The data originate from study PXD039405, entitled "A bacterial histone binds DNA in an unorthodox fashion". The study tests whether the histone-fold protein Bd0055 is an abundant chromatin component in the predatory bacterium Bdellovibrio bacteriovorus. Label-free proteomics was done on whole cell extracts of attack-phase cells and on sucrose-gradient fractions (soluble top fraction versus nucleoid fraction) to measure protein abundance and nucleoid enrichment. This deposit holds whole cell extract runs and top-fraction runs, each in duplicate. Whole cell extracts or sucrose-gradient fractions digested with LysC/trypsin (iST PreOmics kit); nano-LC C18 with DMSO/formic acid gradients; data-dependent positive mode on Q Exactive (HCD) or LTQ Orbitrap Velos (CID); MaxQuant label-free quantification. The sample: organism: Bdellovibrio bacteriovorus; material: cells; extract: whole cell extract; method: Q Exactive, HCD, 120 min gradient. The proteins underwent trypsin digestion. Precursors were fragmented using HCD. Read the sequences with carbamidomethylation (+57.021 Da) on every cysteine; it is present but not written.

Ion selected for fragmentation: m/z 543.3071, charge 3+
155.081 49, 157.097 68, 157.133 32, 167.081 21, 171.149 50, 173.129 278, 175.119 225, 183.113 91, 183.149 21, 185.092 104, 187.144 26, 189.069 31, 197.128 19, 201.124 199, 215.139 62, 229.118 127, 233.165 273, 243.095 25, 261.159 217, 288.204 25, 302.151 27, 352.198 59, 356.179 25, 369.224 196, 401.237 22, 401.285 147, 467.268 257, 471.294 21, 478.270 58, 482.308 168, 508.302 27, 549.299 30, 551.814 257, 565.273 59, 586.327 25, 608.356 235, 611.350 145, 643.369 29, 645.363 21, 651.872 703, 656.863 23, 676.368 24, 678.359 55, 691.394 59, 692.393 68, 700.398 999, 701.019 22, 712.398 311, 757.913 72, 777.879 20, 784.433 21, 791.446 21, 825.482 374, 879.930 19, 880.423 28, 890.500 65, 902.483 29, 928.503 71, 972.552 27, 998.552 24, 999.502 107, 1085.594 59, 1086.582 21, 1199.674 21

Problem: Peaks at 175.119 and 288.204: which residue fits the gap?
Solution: The peaks are 113.085 apart, matching leucine or isoleucine (L/I) with residue mass 113.084.

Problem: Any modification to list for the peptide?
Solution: No reportable modification.

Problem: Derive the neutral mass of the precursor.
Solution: From (m/z − 1.00728) × 3 we get 1626.899 Da.

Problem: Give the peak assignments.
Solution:
157.10: int PS-CO
167.08: int PS-H2O
175.12: y1
185.09: int PS
187.14: int TI-CO
197.13: int TI-H2O
201.12: a2
215.14: int TI
229.12: b2
288.20: y2
401.24: y6 2+
401.29: y3
467.27: y12 3+
508.30: y8 2+
551.81: y9 2+
608.36: y10 2+
645.36: y5
651.87: y11 2+
691.39: y12-H2O 2+
700.40: y12 2+
757.91: y13 2+
784.43: y6-NH3
1085.59: y9-NH3

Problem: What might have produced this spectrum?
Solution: {"IDPSISTIREDLIR": "99%"}
Likely co-fragmented peptide: TVLPGFVECHTHLIFAGDR, charge 4, m/z 543.03; its peaks: y5 565.27, y6 678.36, y7 791.45, y8 928.50